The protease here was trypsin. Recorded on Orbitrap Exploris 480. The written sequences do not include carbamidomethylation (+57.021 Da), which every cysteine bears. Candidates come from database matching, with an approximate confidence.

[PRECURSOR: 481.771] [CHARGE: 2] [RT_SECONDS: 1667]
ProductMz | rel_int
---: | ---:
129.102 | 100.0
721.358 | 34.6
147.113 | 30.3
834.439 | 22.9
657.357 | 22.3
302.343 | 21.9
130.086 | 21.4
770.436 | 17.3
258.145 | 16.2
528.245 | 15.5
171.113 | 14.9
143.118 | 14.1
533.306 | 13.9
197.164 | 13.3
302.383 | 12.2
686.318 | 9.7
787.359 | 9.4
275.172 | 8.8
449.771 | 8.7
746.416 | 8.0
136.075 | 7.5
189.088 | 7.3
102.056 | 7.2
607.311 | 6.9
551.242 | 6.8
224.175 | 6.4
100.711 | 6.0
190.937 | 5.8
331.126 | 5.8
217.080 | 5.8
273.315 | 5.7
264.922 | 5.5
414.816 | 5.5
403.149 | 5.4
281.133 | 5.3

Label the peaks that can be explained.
{"y1+": 147.113, "y2+": 275.172, "y4+": 551.242, "y6+": 721.358, "y7+": 834.439, "y1-H2O+": 129.102, "y1-NH3+": 130.086, "y2-NH3+": 258.145, "y6-CH4SO+": 657.357, "b2-H2O+": 224.175, "prec-CH4SO++": 449.771, "imm(E)": 102.056}

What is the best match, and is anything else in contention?
KLGIM(+15.99)EQK
Probability correct: 99%

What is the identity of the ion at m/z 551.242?
m/z 551.242 is labelled y4+, which refers to the last 4 residues (MEQK), charge 1+.

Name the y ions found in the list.
y1, y2, y4, y6 and y7.